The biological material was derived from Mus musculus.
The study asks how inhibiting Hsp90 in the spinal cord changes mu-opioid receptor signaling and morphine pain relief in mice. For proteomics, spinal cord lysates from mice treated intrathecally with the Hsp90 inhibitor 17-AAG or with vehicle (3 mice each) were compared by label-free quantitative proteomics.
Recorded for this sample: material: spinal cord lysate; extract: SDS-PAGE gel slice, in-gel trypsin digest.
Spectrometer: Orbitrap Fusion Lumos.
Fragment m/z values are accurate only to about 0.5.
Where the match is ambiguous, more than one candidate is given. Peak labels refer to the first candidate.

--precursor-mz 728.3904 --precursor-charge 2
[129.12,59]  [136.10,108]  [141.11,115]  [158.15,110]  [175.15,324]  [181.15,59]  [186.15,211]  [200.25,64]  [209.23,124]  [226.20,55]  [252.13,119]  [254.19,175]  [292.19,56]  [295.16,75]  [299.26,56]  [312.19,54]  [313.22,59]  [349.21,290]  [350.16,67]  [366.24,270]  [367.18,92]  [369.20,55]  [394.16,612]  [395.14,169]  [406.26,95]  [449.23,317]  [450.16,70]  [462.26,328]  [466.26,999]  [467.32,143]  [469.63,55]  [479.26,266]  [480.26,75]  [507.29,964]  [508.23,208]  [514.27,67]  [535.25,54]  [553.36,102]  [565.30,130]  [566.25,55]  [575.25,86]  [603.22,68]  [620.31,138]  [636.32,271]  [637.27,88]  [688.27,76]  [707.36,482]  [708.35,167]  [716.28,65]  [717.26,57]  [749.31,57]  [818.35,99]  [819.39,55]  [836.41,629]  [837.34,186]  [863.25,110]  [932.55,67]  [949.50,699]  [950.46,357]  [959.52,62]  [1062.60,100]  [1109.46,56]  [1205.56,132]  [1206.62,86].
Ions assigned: 175.15 y1; 312.19 y2; 369.20 y3; 466.26 y4; 565.30 y5; 636.32 y6; 707.36 y7; 836.41 y8; 949.50 y9; 1062.60 y10; 209.23 b2; 394.16 b4; 507.29 b5; 620.31 b6; 749.31 b7; 158.15 y1-17; 295.16 y2-17; 449.23 y4-17; 818.35 y8-18; 932.55 y9-17; 603.22 b6-17; 181.15 a2; 252.13 a3; 366.24 a4; 479.26 a5; 395.14 b4 isotope; 450.16 y4-17 isotope; 467.32 y4 isotope; 508.23 b5 isotope; 566.25 y5 isotope; 637.27 y6 isotope; 708.35 y7 isotope; 837.34 y8 isotope; 950.46 y9 isotope
Top candidate: [Ammonia-loss]-QPANILEAAVPGHR
Confidence: high
Mods: ammonia loss on the N-terminus; Elemental formula: C64H102N20O19; Mass error: +2.2 ppm; Share of listed intensity explained: 74%; Backbone bonds with an ion: 11 of 13; Source protein: Sodium- and chloride-dependent glycine transporter 2 (Slc6a5, Q761V0); Taxon: Mus musculus; Neutral mass: 1454.766 Da; Stretches of unproven order: Q1-P2, A3-N4